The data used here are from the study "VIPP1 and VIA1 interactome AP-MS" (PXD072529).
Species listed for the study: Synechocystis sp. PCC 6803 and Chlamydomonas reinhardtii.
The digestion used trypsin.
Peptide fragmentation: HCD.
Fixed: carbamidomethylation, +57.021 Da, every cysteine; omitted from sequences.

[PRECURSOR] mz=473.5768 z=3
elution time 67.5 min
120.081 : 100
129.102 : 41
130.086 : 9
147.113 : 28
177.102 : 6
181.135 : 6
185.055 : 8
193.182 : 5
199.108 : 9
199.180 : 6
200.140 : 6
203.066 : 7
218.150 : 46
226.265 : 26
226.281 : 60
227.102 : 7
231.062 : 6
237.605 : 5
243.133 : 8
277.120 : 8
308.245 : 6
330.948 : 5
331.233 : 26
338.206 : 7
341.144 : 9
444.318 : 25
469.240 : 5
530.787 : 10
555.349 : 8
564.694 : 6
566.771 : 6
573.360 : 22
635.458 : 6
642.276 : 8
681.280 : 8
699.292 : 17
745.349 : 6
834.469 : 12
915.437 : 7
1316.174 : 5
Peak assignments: 147.113 is y1; 218.150 is y2; 331.233 is y3; 444.318 is y4; 573.360 is y5; 834.469 is y8; 530.787 is y10^2+; 231.062 is b2; 642.276 is b6; 699.292 is b7; 129.102 is y1-H2O; 130.086 is y1-NH3; 200.140 is y2-H2O; 555.349 is y5-H2O; 341.144 is b3-H2O; 681.280 is b7-H2O; 203.066 is a2; 199.108 is int. PE-CO; 227.102 is int. PE; 243.133 is int. EI; 277.120 is int. FE; 120.081 is immonium F
Best hit: DDKPEGGFEILAK
Conf.: 99%
Mods: none
Chemical formula: C63H99N15O22
Monoisotopic mass: 1417.7089 Da
Precursor error: -0.2 ppm
Explained intensity: 70%
Cleavages seen: 10 of 12
Protein match: isoleucine--tRNA ligase (CHLRE_16g651750v5, A8J9F3)
Taxon: Chlamydomonas reinhardtii